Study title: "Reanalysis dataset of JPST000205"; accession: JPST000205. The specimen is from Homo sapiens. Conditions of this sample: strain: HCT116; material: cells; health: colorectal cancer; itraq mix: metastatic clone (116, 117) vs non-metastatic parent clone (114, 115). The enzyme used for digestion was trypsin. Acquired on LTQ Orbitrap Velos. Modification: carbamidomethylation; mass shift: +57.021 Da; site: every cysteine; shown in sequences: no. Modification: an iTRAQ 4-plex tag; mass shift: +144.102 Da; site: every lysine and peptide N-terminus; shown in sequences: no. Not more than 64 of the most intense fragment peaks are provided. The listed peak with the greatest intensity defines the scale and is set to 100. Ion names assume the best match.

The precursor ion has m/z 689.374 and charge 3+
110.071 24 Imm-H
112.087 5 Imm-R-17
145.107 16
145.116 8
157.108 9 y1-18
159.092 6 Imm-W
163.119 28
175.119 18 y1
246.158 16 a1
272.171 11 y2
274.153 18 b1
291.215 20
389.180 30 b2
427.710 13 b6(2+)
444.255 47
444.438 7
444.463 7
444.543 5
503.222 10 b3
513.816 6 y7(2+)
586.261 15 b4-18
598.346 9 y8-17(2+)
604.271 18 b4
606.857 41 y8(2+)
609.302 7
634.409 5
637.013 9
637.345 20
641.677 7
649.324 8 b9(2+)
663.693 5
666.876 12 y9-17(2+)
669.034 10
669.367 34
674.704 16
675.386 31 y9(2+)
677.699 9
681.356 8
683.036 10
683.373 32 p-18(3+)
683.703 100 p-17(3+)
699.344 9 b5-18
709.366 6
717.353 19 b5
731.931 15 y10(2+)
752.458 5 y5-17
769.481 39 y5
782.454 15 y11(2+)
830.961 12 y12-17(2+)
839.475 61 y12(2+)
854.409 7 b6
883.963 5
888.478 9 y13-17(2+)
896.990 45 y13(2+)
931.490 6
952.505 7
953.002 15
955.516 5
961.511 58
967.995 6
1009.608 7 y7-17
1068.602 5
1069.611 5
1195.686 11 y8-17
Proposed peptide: EDNTIHWTRPQKPR - 99%
Matched intensity: 63%
Bonds covered: 10 of 13
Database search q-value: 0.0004
From protein: Alpha-2-macroglobulin (A2M, Q7SIH1)
Protein positions: 1214-1227
Protein's organism: Bos taurus
Order taken from the database: T8-R9, P10-K12